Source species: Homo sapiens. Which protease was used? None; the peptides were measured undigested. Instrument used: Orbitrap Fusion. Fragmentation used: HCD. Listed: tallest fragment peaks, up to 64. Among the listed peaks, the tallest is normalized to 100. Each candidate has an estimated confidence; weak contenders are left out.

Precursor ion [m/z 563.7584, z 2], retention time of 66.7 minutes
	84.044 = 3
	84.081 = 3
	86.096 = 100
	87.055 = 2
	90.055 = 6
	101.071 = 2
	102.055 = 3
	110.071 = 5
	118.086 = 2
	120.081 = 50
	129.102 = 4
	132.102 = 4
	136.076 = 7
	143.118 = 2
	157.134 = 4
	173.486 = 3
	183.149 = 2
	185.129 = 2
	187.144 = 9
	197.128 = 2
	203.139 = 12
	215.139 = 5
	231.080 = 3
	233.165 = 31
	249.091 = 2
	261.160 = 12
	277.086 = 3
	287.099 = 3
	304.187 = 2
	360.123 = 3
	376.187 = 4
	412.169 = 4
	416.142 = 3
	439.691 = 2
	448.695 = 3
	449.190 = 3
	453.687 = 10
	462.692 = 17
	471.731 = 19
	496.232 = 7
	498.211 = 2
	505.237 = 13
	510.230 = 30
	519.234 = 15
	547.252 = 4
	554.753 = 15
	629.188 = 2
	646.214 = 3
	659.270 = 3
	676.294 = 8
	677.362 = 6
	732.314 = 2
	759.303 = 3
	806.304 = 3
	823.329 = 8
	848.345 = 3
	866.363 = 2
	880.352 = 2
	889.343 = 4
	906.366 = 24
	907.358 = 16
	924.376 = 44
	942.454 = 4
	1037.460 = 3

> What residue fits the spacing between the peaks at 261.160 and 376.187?
The gap comes to 115.027. The residue that fits is aspartate (D), residue mass 115.027.

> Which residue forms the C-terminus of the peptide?
Alanine (A).

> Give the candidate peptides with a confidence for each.
FLDGNEM[Oxidation]TLA - almost certain, 99%

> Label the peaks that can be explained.
86.096 [immonium L/I]; 120.081 [immonium F]; 924.376 [b8]; 233.165 [a2]; 906.366 [b8-H2O]; 907.358 [b8-NH3]; 554.753 [p-H2O++]; 261.160 [b2]; 203.139 [y2]; 187.144 [int TL-CO]; 823.329 [b7]; 676.294 [b6]; 90.055 [y1]; 215.139 [int TL]; 376.187 [b3]; 547.252 [b5]; 659.270 [b6-NH3]; 287.099 [int DGN]; 1037.460 [b9]; 806.304 [b7-NH3]; 102.055 [immonium E]; 848.345 [y8-H2O]; 84.044 [immonium E-H2O]; 416.142 [int DGNE]; 277.086 [int EM[Oxidation]]; 231.080 [int M[Oxidation]T-H2O]; 304.187 [y3]; 87.055 [immonium N]; 866.363 [y8]; 249.091 [int M[Oxidation]T]; 185.129 [y2-H2O]; 197.128 [int TL-H2O]

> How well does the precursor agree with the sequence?
Calculated m/z 563.7579 implies an error of +0.9 ppm.

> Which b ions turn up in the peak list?
b2, b3, b5, b6, b7, b8 and b9.

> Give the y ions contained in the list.
y1, y2, y3 and y8.